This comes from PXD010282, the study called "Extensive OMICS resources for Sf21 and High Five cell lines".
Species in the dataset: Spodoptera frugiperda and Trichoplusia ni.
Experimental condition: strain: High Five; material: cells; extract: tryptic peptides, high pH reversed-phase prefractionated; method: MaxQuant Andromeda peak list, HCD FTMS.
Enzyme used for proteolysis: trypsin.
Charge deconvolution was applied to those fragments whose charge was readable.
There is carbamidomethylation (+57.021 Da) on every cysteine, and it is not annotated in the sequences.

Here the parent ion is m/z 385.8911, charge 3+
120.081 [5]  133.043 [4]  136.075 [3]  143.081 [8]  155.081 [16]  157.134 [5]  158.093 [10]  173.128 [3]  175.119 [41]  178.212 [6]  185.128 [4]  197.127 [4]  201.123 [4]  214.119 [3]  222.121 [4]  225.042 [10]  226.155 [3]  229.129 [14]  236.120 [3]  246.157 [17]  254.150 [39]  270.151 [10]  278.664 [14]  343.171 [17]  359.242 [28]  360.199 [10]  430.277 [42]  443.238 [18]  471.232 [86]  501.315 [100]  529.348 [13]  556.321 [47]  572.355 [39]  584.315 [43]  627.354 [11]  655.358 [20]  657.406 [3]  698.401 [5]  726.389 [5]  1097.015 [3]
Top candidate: ARDQLAAALAR, probability 99%
PTMs: none
Elemental formula: C48H86N18O15
Theoretical neutral mass: 1154.6520 Da
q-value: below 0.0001
Order not fixed by the main ion series: A1-D3
Matched peaks:
175.119  y1
246.157  y2
359.242  y3
430.277  y4
501.315  y5
572.355  y6
343.171  b3
471.232  b4
236.120  b4++
584.315  b5
655.358  b6
726.389  b7
158.093  y1-NH3
229.129  y2-NH3
443.238  a4
556.321  a5
627.354  a6
143.081  AA internal
157.134  LA-CO internal
185.128  LA internal
214.119  AAA internal